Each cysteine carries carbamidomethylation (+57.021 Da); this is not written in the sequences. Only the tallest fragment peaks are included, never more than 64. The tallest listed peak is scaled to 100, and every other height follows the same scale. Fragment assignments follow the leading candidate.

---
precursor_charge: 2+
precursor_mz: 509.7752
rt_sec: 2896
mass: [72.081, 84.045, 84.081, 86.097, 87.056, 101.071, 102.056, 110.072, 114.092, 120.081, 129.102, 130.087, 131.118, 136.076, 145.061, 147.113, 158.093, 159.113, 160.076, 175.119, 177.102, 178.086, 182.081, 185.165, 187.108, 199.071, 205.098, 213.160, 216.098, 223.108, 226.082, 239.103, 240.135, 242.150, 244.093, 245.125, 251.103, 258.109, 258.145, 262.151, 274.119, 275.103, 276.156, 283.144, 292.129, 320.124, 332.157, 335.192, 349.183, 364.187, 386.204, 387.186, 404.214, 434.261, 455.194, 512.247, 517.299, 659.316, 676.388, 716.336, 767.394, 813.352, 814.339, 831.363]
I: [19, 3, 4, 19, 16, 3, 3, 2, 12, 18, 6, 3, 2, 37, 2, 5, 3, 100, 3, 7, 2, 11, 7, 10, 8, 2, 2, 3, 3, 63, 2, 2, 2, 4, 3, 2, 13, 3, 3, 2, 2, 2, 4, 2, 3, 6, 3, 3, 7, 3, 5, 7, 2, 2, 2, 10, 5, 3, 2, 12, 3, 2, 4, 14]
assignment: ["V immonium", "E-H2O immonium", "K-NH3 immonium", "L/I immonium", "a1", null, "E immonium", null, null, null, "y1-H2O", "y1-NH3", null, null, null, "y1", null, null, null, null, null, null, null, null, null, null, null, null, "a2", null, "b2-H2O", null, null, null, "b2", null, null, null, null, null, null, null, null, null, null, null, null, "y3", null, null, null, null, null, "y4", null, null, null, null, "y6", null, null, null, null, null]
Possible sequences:
#1 NEVEIVSTK, probability 90%
PTMs: none
Molecular formula: C43H75N11O17
Mass error: +1.6 ppm
Protein match: Carbamoyl phosphate synthase small chain (carA, P63729)
Protein's organism: Staphylococcus aureus
Precursor neutral mass: 1017.536 Da
Order taken from the database: N1-E2, E4-I5, S7-T8

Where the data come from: The sample derives from Staphylococcus aureus. The sample: strain: SA191REV (sequence type 239); material: cells; medium: LB. Proteins were digested with trypsin. The data come from Q Exactive HF.